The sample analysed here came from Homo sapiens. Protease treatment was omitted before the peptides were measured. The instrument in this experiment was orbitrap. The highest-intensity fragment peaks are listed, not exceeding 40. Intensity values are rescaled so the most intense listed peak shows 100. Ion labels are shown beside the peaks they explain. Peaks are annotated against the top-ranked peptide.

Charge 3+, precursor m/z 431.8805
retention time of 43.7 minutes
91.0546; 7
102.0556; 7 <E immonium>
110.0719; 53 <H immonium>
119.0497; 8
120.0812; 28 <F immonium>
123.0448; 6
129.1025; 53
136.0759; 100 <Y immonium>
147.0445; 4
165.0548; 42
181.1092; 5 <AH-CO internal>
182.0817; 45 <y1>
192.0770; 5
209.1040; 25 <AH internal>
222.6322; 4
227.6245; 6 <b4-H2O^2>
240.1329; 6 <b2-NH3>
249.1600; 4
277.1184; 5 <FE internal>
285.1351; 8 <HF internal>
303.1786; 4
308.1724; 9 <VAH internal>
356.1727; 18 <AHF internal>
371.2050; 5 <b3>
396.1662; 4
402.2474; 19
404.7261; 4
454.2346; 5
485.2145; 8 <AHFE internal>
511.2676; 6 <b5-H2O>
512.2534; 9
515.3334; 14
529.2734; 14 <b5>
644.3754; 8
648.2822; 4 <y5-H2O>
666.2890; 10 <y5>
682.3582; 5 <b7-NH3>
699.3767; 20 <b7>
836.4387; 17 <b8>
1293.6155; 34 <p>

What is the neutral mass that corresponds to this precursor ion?
1292.620 Da, which is the difference m/z − 1.00728 multiplied by 3.

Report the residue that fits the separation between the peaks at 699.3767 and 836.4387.
Gap: 137.0620 | Match: histidine (H) | Residue mass: 137.0589

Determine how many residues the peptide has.
Length: 11 residues.

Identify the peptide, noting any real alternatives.
  KQNTGVAHFEY | confident

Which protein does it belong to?
Protein jagged-1 (JAG1, P78504), residues 171 to 181.

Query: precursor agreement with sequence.
Taking 431.8789 as the calculated m/z, the error equals +3.6 ppm.

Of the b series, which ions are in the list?
b3, b5, b7 and b8.